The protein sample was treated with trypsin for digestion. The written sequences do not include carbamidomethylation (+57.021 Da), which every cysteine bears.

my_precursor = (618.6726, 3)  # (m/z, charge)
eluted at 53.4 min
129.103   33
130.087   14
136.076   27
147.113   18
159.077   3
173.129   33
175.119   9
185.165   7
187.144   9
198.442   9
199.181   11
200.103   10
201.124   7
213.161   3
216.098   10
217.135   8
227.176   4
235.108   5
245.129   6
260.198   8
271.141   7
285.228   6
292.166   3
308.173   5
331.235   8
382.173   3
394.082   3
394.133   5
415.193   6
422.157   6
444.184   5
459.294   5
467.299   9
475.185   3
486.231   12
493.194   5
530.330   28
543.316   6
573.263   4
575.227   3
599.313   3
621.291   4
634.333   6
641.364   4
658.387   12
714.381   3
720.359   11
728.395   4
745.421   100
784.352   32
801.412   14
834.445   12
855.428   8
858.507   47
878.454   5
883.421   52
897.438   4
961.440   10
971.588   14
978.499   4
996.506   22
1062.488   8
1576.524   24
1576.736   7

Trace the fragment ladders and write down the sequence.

Precursor at m/z 618.6726 and 3+, hence neutral mass 1852.996 Da.

Reading from the C-terminal end, the y series starts at water plus a proton (19.018):
y1 147.113: +128.095 = K
y2 260.198: +113.085 = L/I
y3 331.235: +71.037 = A
y4 459.294: +128.059 = Q
y5 530.330: +71.036 = A
y6 658.387: +128.057 = Q
y7 745.421: +87.034 = S
y8 858.507: +113.086 = L/I
y9 971.588: +113.081 = L/I
MH+ - last y ion: 882.42 = an unassigned stretch

b ladder, read from the N-terminal end, beginning with a proton (1.007):
b2 292.166: +291.159 = maybe K + Y; order not shown
b? 784.352: +492.186 = an unassigned stretch
b? 883.421: +99.069 = V
b? 996.506: +113.085 = L/I

From these steps alone: {291.159}{492.186}VLLSQAQALK. L stands for leucine or isoleucine, which have the same mass.

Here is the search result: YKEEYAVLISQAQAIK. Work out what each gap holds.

- YK: calculated 291.158, observed 291.159
- EEYA: calculated 492.186, observed 492.186
Calculated mass 1852.993 Da; observed 1852.996 Da.

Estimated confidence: 99%
Fragment annotation: y1 at 147.11 | y2 at 260.20 | y3 at 331.24 | y4 at 459.29 | y5 at 530.33 | y6 at 658.39 | y7 at 745.42 | y8 at 858.51 | y9 at 971.59 | b2 at 292.17 | b6 at 784.35 | b7 at 883.42 | b8 at 996.51 | y1-H2O at 129.10 | y1-NH3 at 130.09 | y6-NH3 at 641.36 | y7-NH3 at 728.40 | b8-H2O at 978.50 | a7 at 855.43 | internal IS-CO at 173.13 | internal VL-CO at 185.17 | internal LI-CO at 199.18 | internal QA at 200.10 | internal IS at 201.12 | internal VL at 213.16 | internal SQ at 216.10 | internal LI at 227.18 | internal YA at 235.11 | internal AQA at 271.14 | internal SQAQ at 415.19 | internal EEY at 422.16 | internal EEYA at 493.19 | imm Y at 136.08